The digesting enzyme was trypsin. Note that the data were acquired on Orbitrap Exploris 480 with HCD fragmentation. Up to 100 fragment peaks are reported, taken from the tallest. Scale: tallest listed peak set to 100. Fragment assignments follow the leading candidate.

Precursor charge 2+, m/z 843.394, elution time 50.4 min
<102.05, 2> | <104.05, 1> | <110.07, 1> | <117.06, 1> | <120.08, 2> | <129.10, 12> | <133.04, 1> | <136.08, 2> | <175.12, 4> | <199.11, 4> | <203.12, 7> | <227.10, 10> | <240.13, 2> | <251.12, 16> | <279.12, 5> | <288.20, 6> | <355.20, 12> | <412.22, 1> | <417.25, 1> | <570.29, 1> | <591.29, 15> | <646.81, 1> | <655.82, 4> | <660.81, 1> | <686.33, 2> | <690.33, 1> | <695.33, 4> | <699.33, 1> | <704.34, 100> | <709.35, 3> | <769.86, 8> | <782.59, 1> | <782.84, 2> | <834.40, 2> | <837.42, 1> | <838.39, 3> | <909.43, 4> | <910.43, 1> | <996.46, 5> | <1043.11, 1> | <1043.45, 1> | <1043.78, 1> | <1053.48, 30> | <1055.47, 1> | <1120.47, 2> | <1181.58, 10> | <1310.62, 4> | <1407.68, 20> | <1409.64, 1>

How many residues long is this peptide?
Peptide length = 14 residues.

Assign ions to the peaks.
175.12 = y1 +R, 288.20 = y2 +L, 417.25 = y3 +E, 709.35 = y5 +YE, 838.39 = y6 +E, 909.43 = y7 +A, 996.46 = y8 +S, 1053.48 = y9 +G, 1181.58 = y10 +K, 591.29 = y10^2, 1310.62 = y11 +E, 655.82 = y11^2, 1407.68 = y12 +P, 704.34 = y12^2, 769.86 = y13^2 +M, 279.12 = b2 +FM, 690.33 = b6, 646.81 = y11-18^2, 695.33 = y12-18^2, 251.12 = a2, 834.40 = p-18^2, 199.11 = int PE-28, 227.10 = int PE, 355.20 = int PEK, 412.22 = int PEKG, 570.29 = int PEKGSA, 102.05 = immonium E, 104.05 = immonium M, 120.08 = immonium F, 136.08 = immonium Y

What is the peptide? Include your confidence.
FMPEKGSAEYEELR (firm)